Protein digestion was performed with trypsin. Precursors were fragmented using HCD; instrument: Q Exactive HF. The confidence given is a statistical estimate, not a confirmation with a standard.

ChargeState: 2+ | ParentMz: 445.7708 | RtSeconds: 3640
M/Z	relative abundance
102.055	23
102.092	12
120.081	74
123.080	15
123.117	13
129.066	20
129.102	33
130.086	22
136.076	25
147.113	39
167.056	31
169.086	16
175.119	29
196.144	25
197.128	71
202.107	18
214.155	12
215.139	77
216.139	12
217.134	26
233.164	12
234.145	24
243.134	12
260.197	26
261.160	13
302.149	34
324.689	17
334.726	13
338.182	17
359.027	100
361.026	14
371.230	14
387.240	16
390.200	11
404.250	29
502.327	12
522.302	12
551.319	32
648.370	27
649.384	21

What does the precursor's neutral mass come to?
889.527 Da, obtained as 2 × (m/z − 1.00728).

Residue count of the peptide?
7 residues in total.

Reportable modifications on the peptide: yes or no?
No, none.

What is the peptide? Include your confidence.
1) QIFLEIK	very likely, 95%

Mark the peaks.
147.113	y1
260.197	y2
502.327	y4
649.384	y5
129.102	y1-H2O
130.086	y1-NH3
371.230	y3-H2O
214.155	a2
390.200	FLE internal
102.055	imm E
120.081	imm F